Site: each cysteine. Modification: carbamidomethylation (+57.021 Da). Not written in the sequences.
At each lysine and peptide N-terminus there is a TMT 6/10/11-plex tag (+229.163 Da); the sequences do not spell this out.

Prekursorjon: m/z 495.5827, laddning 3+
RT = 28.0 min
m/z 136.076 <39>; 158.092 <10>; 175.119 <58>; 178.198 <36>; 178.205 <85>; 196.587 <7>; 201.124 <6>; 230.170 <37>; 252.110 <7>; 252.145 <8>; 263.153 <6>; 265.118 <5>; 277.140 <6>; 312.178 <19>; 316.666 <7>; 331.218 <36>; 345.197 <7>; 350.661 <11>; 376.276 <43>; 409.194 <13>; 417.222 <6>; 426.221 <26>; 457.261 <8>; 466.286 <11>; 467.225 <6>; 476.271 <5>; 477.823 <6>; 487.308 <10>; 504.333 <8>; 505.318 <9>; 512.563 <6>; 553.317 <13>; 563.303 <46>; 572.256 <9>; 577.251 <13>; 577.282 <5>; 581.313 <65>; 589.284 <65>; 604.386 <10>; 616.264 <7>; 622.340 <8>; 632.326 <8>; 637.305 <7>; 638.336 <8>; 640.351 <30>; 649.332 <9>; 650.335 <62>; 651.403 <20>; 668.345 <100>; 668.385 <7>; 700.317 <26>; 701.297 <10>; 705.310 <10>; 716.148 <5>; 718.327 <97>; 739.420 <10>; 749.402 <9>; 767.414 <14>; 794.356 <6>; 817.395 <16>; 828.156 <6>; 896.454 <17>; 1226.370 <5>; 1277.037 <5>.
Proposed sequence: TYSSVEYNHR 0.99
Theoretical neutral mass: 1483.7258 Da
Backbone bonds with an ion: 8 of 9
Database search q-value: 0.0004
From protein: Pro-cathepsin H (Ctsh, P49935)
Residues: 43-52
Organism: Mus musculus
Measured neutral mass: 1483.726 Da
Identified fragments: {"136.076": "imm(Y)", "158.092": "y1-NH3", "175.119": "y1", "230.170": "intact tag", "252.110": "internal NH", "312.178": "y2", "331.218": "b1", "350.661": "y5-H2O++", "426.221": "y3", "466.286": "a2", "476.271": "b2-H2O", "553.317": "a3", "563.303": "b3-H2O", "572.256": "y4-NH3", "581.313": "b3", "589.284": "y4", "640.351": "a4", "650.335": "b4-H2O", "668.345": "b4", "700.317": "y5-H2O", "701.297": "y5-NH3", "718.327": "y5", "739.420": "a5", "749.402": "b5-H2O", "767.414": "b5", "817.395": "y6", "896.454": "b6"}

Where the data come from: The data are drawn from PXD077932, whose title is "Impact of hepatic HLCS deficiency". The sample originates from Mus musculus. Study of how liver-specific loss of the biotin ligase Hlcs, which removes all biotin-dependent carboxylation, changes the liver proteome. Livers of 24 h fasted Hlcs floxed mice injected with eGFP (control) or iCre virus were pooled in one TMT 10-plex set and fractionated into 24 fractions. Experimental condition: run type: fraction series; material: liver; genotype: Hlcs floxed; time: 24 h fasted; tmt mix: eGFP-injected control and iCre-injected Hlcs liver knockout; fraction: 24. Protease used: trypsin. Instrument = Orbitrap Fusion Lumos; fragmentation = HCD.